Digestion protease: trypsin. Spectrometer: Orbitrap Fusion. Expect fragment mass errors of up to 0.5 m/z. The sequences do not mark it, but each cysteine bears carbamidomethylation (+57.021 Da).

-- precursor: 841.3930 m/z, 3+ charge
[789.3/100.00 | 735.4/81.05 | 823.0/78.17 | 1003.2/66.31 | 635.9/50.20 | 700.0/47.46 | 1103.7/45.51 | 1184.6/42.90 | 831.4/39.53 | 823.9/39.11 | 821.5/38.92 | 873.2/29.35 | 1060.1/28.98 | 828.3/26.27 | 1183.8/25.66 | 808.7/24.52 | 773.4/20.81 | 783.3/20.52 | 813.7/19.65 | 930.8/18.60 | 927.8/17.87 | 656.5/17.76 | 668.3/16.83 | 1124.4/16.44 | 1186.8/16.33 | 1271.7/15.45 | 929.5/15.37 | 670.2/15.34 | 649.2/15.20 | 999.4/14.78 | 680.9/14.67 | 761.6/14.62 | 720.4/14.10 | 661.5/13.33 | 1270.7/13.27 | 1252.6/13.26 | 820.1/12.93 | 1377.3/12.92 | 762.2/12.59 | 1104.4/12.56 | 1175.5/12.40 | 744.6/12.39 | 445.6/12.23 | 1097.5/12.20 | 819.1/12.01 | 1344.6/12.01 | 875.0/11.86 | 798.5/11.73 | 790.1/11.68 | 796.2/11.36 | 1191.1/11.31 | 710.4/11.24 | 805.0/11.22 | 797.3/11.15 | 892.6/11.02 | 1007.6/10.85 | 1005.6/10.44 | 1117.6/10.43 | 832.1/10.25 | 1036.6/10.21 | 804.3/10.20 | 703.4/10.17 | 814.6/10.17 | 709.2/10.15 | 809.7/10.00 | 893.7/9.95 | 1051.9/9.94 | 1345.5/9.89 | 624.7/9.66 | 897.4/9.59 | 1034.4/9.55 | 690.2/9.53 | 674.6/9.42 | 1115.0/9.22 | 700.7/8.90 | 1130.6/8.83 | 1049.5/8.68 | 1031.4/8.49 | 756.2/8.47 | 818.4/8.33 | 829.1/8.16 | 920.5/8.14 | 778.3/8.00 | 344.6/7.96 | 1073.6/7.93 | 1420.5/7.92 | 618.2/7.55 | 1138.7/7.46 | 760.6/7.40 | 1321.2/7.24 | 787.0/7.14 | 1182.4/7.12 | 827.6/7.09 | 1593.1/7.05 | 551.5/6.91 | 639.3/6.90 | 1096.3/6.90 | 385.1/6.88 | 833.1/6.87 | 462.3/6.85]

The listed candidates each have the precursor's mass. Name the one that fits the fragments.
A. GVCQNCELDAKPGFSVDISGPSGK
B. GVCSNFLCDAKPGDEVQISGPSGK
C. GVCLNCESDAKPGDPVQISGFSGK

GVCSNFLCDAKPGDEVQISGPSGK, listed as B. Count the b and y ions that match: 7 for A, 18 for B and 8 for C.

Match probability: 99%
Peak labels: [(773.4, "y(8)"), (1270.7, "y(13)"), (635.9, "y(13)^2"), (700.0, "y(14)^2"), (735.4, "y(15)^2"), (873.2, "y(17)^2"), (929.5, "y(18)^2"), (1003.2, "y(19)^2"), (1060.1, "y(20)^2"), (1103.7, "y(21)^2"), (1183.8, "y(22)^2"), (789.3, "y(22)^3"), (778.3, "b(7)"), (1124.4, "b(10)"), (1252.6, "b(11)"), (761.6, "b(14)^2")]